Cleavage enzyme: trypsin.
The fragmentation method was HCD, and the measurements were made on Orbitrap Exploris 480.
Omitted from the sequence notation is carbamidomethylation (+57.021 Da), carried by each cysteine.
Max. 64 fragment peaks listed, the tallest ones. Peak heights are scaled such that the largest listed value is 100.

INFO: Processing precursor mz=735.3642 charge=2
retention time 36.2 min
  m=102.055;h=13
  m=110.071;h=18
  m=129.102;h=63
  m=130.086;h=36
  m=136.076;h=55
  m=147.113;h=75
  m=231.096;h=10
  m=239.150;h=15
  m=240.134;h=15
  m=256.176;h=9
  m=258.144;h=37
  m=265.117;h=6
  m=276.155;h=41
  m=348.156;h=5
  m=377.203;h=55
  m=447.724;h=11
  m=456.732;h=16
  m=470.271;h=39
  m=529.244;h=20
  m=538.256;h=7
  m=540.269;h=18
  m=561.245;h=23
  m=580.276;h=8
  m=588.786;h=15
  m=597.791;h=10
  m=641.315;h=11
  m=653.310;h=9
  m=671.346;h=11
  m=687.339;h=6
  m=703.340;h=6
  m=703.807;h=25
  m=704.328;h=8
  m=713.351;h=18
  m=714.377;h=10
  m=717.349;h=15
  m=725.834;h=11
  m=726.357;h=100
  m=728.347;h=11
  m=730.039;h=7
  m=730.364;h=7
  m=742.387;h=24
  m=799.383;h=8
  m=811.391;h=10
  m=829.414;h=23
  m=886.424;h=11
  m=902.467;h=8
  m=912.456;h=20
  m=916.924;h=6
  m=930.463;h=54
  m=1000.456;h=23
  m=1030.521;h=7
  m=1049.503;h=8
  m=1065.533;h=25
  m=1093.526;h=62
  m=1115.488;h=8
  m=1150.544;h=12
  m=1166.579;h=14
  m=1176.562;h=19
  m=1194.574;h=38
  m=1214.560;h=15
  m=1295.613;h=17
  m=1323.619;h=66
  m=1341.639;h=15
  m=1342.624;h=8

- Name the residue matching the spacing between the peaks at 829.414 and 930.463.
  The separation is 101.049, consistent with threonine (T) at residue mass 101.048.

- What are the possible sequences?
  VRVDNSASTYTEK, confident

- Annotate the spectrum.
  y1 147.113; y2 276.155; y3 377.203; y4 540.269; y5 641.315; y6 728.347; y7 799.383; y9 1000.456; y10 1115.488; y11 1214.560; b2 256.176; b4 470.271; b6 671.346; b7 742.387; b8 829.414; b9 930.463; b10 1093.526; b11 1194.574; b11(2+) 597.791; b12 1323.619; y1-H2O 129.102; y1-NH3 130.086; y2-H2O 258.144; b2-NH3 239.150; b9-H2O 912.456; b9-H2O(2+) 456.732; b10-H2O(2+) 538.256; b11-H2O 1176.562; b11-H2O(2+) 588.786; b12-H2O(2+) 653.310; a9 902.467; a10 1065.533; a11 1166.579; prec-H2O(2+) 726.357; int(TE) 231.096; int(TY) 265.117; Imm-E 102.055; Imm-Y 136.076

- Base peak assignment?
  The annotation at m/z 726.357 is prec-H2O(2+), which stands for the whole peptide after loss of water.